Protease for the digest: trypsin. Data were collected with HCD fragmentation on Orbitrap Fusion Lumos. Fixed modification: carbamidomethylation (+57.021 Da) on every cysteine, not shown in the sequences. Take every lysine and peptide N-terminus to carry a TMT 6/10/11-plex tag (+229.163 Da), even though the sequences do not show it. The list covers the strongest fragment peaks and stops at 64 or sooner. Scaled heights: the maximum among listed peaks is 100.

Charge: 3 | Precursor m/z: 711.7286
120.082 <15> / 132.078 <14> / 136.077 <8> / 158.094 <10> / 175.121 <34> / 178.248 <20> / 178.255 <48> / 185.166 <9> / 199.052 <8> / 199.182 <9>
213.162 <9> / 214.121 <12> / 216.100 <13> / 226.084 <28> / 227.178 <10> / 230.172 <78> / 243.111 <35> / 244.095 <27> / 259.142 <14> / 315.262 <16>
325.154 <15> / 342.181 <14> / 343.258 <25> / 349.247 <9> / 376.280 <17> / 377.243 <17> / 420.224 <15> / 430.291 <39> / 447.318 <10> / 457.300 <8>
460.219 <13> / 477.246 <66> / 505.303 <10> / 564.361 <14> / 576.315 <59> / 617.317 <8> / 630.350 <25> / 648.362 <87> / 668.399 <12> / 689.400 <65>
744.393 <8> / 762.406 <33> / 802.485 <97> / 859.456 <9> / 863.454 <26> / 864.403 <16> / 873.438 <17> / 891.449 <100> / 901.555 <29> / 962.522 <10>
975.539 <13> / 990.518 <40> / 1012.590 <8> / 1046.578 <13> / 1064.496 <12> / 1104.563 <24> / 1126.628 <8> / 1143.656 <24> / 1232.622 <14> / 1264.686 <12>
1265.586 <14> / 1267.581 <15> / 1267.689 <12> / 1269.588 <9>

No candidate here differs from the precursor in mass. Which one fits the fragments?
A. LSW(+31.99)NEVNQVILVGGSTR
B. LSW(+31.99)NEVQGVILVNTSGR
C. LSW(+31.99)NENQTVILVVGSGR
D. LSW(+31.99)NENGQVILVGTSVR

A; LSW(+31.99)NEVNQVILVGGSTR.

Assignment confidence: strong
Ion assignments: y1-NH3 158.09; y1 175.12; internal VI-CO 185.17; internal IL-CO 199.18; internal VI 213.16; internal VN 214.12; internal NE-CO 216.10; internal NE-H2O 226.08; internal IL 227.18; whole tag 230.17; internal NQ 243.11; internal NE 244.10; y2-NH3 259.14; a1 315.26; internal VNQ 342.18; b1 343.26; y4 420.22; b2 430.29; y5-NH3 460.22; y5 477.25; y6 576.32; b3-H2O 630.35; b3 648.36; y7 689.40; b4-H2O 744.39; b4 762.41; y8 802.49; a5 863.45; b5-H2O 873.44; b5 891.45; y9 901.56; a6 962.52; b6 990.52; y10-NH3 1012.59; b7 1104.56; y11-NH3 1126.63; y11 1143.66; b8 1232.62